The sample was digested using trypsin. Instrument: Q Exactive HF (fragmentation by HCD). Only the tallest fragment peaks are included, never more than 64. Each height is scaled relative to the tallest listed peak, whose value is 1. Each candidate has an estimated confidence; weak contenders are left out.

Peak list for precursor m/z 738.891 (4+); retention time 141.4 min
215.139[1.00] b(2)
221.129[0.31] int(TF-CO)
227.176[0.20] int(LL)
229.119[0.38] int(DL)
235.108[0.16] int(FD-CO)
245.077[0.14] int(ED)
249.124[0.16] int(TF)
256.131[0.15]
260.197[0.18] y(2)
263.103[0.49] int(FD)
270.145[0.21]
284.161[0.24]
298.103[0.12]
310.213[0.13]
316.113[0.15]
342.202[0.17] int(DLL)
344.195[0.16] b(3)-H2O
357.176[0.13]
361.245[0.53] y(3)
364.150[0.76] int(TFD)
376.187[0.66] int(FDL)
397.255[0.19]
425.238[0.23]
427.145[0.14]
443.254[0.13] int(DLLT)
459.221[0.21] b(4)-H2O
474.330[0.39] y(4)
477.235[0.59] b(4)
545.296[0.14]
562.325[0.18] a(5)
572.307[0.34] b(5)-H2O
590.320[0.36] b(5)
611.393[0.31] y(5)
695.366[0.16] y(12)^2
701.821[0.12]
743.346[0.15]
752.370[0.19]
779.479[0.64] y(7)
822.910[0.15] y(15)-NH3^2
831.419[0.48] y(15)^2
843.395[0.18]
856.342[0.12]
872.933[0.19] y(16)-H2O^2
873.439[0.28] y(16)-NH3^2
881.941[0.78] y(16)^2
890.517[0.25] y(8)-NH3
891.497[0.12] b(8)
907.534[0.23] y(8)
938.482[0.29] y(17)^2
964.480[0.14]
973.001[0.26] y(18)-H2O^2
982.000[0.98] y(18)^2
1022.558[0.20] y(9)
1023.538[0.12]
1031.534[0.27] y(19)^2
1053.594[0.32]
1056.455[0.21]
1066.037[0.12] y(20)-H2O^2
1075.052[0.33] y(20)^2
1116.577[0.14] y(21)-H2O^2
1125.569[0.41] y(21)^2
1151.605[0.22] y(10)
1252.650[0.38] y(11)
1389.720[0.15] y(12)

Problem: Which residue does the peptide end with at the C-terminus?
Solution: K (lysine).

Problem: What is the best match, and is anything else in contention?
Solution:
1) LTFDLLTSVSLTGTNHTEDQPAHLTLK, 99%